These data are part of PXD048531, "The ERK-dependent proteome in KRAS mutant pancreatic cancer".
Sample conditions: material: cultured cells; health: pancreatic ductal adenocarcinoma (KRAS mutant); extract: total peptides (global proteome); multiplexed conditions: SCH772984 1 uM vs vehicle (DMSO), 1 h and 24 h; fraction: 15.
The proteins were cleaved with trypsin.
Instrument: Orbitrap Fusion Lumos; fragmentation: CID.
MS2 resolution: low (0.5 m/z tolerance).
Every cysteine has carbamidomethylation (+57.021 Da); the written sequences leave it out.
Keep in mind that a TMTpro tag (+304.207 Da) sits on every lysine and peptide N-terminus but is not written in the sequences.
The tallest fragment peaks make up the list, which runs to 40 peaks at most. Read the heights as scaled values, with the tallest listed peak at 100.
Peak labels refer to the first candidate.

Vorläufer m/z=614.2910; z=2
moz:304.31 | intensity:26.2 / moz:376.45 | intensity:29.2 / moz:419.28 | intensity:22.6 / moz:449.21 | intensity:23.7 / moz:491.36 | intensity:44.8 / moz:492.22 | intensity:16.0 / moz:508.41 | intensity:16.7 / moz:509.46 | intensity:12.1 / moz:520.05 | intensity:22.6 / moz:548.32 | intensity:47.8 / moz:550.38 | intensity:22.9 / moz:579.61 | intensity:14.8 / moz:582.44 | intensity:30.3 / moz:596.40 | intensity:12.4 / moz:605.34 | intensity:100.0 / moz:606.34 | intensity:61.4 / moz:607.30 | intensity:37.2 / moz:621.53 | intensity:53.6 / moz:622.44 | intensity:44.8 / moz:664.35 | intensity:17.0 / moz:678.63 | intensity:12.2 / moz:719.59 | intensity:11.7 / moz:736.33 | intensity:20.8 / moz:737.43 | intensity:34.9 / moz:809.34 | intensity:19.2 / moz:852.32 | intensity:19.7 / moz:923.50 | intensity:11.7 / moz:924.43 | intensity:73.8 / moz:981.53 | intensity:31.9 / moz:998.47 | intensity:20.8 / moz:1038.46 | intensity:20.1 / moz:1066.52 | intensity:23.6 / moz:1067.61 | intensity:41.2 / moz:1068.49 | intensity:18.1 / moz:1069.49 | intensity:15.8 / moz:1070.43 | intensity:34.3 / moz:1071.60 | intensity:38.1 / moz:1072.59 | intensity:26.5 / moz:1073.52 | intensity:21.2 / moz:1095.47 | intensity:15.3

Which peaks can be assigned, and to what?
304.31 -> y4, 621.53 -> y7 +GPY, 809.34 -> y9 +MG, 419.28 -> b1 +N, 550.38 -> b2 +M, 664.35 -> b4 +GG, 924.43 -> b6 +PY, 981.53 -> b7 +G, 1038.46 -> b8 +G, 1095.47 -> b9 +G, 605.34 -> prec-H2O^2

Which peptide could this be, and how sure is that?
* NMGGPYGGGN, 99%

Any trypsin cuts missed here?
None present.

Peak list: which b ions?
b1, b2, b4, b6, b7, b8 and b9.

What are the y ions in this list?
y4, y7 and y9.

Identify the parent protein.
Heterogeneous nuclear ribonucleoproteins A2/B1 (HNRNPA2B1, P22626), residues 326 to 335.